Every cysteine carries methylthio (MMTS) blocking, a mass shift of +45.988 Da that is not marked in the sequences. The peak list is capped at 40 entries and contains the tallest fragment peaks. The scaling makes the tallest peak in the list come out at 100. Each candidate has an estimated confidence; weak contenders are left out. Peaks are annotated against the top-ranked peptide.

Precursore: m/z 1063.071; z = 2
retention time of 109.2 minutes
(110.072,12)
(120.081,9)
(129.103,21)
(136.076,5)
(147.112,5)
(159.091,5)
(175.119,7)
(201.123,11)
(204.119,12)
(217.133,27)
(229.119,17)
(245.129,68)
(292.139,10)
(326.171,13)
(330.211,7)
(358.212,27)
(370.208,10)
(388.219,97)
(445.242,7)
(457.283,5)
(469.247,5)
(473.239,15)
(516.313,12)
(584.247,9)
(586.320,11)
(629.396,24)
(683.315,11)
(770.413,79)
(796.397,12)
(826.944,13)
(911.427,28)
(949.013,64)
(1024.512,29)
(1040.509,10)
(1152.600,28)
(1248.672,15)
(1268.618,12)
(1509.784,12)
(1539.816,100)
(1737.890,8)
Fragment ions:
mz,ion
147.112,y1 +K
388.219,y4 +PSG
516.313,y5 +K
629.396,y6 +L
1248.672,y11
1539.816,y14 +PGH
770.413,y14 2+
826.944,y15 2+ +L
949.013,y17 2+ +PF
229.119,b2 +VE
326.171,b3 +P
473.239,b4 +F
586.320,b5 +L
1040.509,b9
1268.618,b11 +EV
1737.890,b15
129.103,y1-H2O
370.208,y4-H2O
796.397,b14-H2O 2+
201.123,a2
445.242,a4
217.133,int. PF-CO
245.129,int. PF
292.139,int. PGH
358.212,int. PFL
584.247,int. PGHYE
683.315,int. PGHYEV
110.072,imm H
120.081,imm F
136.076,imm Y
Proposed peptides:
#1 VEPFLPGHYEVLDLKPSGK: 99%
Mods: none
Bond coverage: 11 of 18
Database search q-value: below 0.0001
Organism: Gallus gallus
Order not fixed by the main ion series: V1-E2, P6-H8, E10-V11, L12-D13, P16-G18

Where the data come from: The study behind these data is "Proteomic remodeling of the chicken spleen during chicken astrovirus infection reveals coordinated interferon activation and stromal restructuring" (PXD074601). Material from Gallus gallus was analysed. Conditions of this sample: strain: specific-pathogen-free White Leghorn; material: spleen; time: 4 days post-infection. Enzyme: trypsin. For these measurements the instrument was Q Exactive.